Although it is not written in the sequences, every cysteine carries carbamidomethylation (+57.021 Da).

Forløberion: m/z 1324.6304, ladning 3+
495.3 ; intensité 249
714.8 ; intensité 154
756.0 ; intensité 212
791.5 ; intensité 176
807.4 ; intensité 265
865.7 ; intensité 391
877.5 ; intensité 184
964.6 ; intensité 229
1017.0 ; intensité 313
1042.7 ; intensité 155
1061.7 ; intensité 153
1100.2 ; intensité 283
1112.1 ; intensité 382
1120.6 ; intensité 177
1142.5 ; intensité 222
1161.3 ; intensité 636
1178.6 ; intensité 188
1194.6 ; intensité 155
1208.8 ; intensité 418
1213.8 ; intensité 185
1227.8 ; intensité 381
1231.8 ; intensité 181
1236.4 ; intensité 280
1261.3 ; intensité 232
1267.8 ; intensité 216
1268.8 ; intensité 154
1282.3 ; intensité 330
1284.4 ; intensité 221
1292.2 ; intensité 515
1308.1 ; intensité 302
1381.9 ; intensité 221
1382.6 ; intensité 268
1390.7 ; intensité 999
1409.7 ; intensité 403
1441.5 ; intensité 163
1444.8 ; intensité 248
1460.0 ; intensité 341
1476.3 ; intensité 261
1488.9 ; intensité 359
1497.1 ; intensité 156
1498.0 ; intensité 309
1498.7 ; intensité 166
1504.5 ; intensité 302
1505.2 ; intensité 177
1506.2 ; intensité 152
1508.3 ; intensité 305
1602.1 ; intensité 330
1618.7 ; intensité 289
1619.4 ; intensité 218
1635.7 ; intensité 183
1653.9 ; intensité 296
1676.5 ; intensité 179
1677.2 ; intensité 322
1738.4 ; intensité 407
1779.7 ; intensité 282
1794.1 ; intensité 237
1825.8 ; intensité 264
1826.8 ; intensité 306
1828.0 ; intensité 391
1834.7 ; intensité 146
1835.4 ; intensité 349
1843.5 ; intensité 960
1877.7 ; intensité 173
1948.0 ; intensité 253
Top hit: WYNGTDNKNTPVYVSSPTWENHNGVFSAAGFKDIR
Probability: 90%
Other possibilities: n/a
Mods: none
Monoisotopic mass: 3970.8663 Da
Mass error: +0.8 ppm
Share of listed intensity explained: 22%
Bond coverage: 10 of 34
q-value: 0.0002
Taxon: Rattus norvegicus
Peaks accounted for: {"b12": 1390.7, "b21^2": 1227.8, "b26^2": 1504.5, "y29^2": 1618.7, "y22^3": 807.4, "y17": 1948.0, "y9": 964.6, "y13 or b24^2": 1381.9, "b29^2": 1619.4, "y12": 1267.8, "y8": 877.5, "b14-NH3": 1635.7, "b10": 1194.6, "y12 M+1": 1268.8}

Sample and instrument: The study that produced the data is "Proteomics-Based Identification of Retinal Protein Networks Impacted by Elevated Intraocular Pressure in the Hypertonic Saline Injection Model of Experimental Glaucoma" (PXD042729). The origin of the sample is Rattus norvegicus. Sample conditions: strain: Brown Norway; material: retina. The protein sample was treated with trypsin for digestion. Which instrument? LTQ Orbitrap Velos. Fragment masses are of low resolution, good to about 0.5 m/z.